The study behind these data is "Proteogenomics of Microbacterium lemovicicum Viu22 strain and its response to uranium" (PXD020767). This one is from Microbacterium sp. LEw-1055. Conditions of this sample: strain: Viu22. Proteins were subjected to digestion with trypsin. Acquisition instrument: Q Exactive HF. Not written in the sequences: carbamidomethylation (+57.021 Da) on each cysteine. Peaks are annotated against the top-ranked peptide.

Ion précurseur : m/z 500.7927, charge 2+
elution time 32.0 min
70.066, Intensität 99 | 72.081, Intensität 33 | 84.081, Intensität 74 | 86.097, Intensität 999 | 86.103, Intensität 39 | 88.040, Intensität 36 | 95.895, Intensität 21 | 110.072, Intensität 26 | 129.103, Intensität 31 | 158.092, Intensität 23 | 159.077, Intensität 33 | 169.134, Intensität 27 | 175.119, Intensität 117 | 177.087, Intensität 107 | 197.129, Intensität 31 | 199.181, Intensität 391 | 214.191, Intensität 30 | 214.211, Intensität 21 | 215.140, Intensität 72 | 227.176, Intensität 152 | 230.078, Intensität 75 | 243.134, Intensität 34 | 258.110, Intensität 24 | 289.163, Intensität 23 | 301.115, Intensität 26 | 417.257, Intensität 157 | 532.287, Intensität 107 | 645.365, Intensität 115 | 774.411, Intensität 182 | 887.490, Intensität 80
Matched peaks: 175.119 y1+ +R | 289.163 y2+ +N | 417.257 y3+ +K | 532.287 y4+ +D | 645.365 y5+ +L | 774.411 y6+ +E | 887.490 y7+ +L | 227.176 b2+ +IL | 158.092 y1-NH3+ | 199.181 a2+ | 215.140 internal LE-CO | 243.134 internal LE | 84.081 Imm-K-NH3 | 86.097 Imm-L/I | 88.040 Imm-D
First choice: ILELDKNR
Assignment confidence: 0.99
Other candidates: nothing close
Formula: C43H77N13O14
Calculated monoisotopic mass: 999.5713 Da
Cleavages seen: 7 of 7
Residues whose order the peaks leave open: none